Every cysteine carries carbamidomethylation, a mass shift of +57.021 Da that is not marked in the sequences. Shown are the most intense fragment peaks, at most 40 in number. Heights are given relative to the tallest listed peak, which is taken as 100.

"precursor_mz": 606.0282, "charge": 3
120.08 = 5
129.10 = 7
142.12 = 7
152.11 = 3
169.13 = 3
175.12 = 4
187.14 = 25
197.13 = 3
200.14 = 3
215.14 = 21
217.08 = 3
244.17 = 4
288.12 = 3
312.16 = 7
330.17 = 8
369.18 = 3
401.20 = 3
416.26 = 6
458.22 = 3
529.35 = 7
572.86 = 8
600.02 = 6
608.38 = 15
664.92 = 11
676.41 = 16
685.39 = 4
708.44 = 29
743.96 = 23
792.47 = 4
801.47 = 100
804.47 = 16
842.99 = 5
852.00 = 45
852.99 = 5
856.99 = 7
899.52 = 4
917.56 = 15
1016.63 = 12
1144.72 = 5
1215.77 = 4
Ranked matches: {"LTDASLAKVLQFLQLR": "high"}
Elemental formula: C83H142N22O23 | Intensity explained: 90% | Backbone bonds with an ion: 14 of 15 | Observed mass: 1815.063 Da | Residues whose order the peaks leave open: Q14-L15
Annotation: y1 +R (175.12); y3 +QL (416.26); y4 +L (529.35); y5 +F (676.41); y6 +Q (804.47); y7 +L (917.56); y8 +V (1016.63); y9 +K (1144.72); y9++ (572.86); y10 +A (1215.77); y10++ (608.38); y11++ +L (664.92); y12++ +S (708.44); y13++ +A (743.96); y14++ +D (801.47); y15++ +T (852.00); b2 +LT (215.14); b3 +D (330.17); b4 +A (401.20); b9 (899.52); y14-H2O++ (792.47); y15-H2O++ (842.99); b2-H2O (197.13); b3-H2O (312.16); a2 (187.14); precursor-H2O+++ (600.02); internal AK (200.14); internal TD (217.08); internal TDA (288.12); imm F (120.08)

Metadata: Sample conditions: run type: standard. Fragmentation technique: HCD. Sample: chemically synthesised peptides.